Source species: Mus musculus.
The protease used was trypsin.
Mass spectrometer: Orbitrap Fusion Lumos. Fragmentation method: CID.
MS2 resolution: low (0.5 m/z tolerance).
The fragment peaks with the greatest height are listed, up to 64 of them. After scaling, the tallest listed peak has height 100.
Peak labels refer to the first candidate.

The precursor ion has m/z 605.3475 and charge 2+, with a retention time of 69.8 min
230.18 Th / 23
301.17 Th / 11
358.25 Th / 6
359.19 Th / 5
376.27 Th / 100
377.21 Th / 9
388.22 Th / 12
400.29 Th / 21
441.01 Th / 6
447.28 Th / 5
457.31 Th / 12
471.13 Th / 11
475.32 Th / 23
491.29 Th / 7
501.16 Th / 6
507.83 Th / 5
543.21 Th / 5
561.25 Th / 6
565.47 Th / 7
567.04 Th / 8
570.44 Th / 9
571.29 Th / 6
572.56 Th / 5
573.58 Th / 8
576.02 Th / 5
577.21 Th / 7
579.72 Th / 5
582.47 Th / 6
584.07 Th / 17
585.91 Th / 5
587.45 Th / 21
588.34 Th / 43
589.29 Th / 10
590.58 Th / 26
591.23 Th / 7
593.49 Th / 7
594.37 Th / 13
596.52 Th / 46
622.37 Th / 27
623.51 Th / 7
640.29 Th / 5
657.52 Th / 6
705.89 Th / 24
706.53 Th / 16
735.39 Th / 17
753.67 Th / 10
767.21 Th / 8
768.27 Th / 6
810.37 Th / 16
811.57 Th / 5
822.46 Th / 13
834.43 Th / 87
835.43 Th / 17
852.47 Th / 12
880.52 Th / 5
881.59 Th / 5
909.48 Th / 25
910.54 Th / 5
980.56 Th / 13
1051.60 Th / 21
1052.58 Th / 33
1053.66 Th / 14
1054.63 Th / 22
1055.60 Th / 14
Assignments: b(1) = 301.17, y(1)-H2O = 358.25, y(1) = 376.27, y(1)+i = 377.21, b(2) = 388.22, a(3) = 447.28, b(3)-H2O = 457.31, b(3) = 475.32, y(2) = 491.29, y(3)-H2O = 570.44, y(3) = 588.34, y(3)+i = 589.29, a(4) = 594.37, precursor-H2O^2 = 596.52, b(4) = 622.37, b(4)+i = 623.51, y(4) = 735.39, y(5) = 822.46, b(6) = 834.43, b(6)+i = 835.43, y(6) = 909.48, y(6)+i = 910.54
Possible identities:
1. (tmt)-ASSFPDK(tmt): firm
Mods: a TMT 6/10/11-plex tag on the N-terminus and a TMT 6/10/11-plex tag on K7
Molecular formula: C49[13C]8H90N10[15N]2O16
Precursor error: -0.2 ppm
Share of listed intensity explained: 52%
Bond coverage: 6 of 6
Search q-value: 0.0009
Neutral mass: 1208.680 Da
Order taken from the database: none